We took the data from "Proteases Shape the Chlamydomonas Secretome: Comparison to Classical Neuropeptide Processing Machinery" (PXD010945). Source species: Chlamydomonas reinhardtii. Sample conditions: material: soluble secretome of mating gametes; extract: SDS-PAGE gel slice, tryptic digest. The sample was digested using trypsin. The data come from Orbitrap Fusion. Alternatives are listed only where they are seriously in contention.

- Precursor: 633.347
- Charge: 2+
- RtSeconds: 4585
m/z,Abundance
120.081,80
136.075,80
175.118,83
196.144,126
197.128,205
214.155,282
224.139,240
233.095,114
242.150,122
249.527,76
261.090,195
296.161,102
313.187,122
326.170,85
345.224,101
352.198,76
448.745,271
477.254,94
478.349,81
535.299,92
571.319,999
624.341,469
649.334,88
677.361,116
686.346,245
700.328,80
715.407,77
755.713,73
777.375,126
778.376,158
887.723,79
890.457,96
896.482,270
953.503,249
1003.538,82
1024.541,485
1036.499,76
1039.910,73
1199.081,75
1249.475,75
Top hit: QLAGPLDPELGR
Match confidence: almost certain
Modified residues: none
Theoretical neutral mass: 1264.6776 Da
Explained intensity: 67%
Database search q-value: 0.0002
Organism: Chlamydomonas reinhardtii
Matched peaks: y1+ at 175.118, a2+ at 214.155, b2-H2O+ at 224.139, b2+ at 242.150, b3-NH3+ at 296.161, b3+ at 313.187, internal PLD at 326.170, y3+ at 345.224, b4-H2O+ at 352.198, y8++ at 448.745, y9++ at 477.254, y5+ at 571.319, precursor-H2O++ at 624.341, b7-H2O+ at 677.361, y6+ at 686.346, y8+ at 896.482, y9+ at 953.503, y10+ at 1024.541